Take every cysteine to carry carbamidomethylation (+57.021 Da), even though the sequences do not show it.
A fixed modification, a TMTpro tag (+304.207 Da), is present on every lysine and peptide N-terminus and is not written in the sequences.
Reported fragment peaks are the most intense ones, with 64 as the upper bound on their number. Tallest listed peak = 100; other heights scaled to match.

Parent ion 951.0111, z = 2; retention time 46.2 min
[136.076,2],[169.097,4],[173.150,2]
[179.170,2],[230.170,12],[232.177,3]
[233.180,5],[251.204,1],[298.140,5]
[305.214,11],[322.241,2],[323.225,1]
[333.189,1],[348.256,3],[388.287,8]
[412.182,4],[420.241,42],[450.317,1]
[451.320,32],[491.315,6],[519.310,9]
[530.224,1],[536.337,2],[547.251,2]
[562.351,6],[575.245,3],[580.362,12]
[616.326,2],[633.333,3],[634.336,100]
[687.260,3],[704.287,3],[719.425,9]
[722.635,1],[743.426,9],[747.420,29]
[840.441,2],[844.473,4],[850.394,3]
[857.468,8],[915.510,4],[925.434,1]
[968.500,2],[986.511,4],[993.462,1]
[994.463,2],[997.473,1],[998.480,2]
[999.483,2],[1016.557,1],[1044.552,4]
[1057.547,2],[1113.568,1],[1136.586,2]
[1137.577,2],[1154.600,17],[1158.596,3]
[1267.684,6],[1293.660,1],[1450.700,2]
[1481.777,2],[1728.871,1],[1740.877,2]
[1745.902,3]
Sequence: DVDLPAENYEK (99%)
Mods: only the fixed ones | Elemental formula: C72[13C]14H135N15[15N]4O28 | Theoretical neutral mass: 1900.0075 Da | Precursor error: +0.1 ppm | Explained intensity: 82% | Bond coverage: 10 of 10 | Residues the ladder does not order: none
Assignments: imm Y 136.076, internal PA 169.097, internal PAE 298.140, whole tag 305.214, internal PAEN 412.182, b1 420.241, y1 451.320, a2 491.315, b2 519.310, y2-H2O 562.351, internal PAENY 575.245, y2 580.362, b3-H2O 616.326, b3 634.336, internal PAENYE 704.287, a4 719.425, y3 743.426, b4 747.420, y4-NH3 840.441, b5 844.473, y4 857.468, b6 915.510, y5-H2O 968.500, y5 986.511, a7 1016.557, b7 1044.552, y6 1057.547, y7-H2O 1136.586, y7-NH3 1137.577, y7 1154.600, b8 1158.596, y8 1267.684, b10 1450.700, y10 1481.777

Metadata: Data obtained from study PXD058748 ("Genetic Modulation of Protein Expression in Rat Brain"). Biological source: Rattus norvegicus. Conditions of this sample: material: whole brain. Proteolysis was carried out with trypsin. The measurements used Orbitrap Fusion as the mass spectrometer and HCD for fragmentation.